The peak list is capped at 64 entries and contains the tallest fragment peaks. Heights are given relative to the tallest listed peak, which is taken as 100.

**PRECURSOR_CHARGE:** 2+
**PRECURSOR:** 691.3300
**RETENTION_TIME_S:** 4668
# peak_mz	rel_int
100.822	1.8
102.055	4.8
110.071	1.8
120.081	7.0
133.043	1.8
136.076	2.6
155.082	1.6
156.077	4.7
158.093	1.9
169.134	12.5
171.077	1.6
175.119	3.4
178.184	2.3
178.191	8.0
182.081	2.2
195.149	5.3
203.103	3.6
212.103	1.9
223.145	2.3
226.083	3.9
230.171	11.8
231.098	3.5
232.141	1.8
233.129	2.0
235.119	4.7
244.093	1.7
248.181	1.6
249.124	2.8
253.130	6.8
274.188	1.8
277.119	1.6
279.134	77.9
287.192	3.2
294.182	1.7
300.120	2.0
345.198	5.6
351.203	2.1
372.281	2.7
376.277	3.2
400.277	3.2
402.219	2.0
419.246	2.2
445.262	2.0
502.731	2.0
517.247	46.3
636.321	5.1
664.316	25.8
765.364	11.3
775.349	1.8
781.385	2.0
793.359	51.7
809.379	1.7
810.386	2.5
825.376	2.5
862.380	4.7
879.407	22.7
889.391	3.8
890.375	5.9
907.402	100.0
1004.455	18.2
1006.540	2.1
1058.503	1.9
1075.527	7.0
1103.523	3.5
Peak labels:
102.055: immonium E
120.081: immonium F
136.076: immonium Y
182.081: y1+
212.103: int. NP
226.083: int. EN-H2O
230.171: whole tag
244.093: int. EN
249.124: int. FE-CO
277.119: int. FE
279.134: y2+
294.182: int. PVP
345.198: b1+
402.219: b2+
517.247: b3+
636.321: a4+
664.316: b4+
765.364: a5+
775.349: b5-H2O+
793.359: b5+
879.407: a6+
889.391: b6-H2O+
890.375: b6-NH3+
907.402: b6+
1004.455: b7+
1075.527: a8+
1103.523: b8+
Sequence: (+229.16)-DGDFENPVPY, 99%
Calculated monoisotopic mass: 1380.6401 Da
Share of listed intensity explained: 79%
Backbone bonds with an ion: 9 of 9
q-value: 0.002
Protein match: Endoplasmic reticulum resident protein 29 (ERP29, P30040)
Organism: Homo sapiens
Precursor neutral mass: 1380.645 Da

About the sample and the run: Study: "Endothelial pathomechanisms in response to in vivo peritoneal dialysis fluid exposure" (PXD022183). The biological source of the sample is Homo sapiens. Protease used: trypsin. The measurements used Q Exactive as the mass spectrometer and HCD for fragmentation.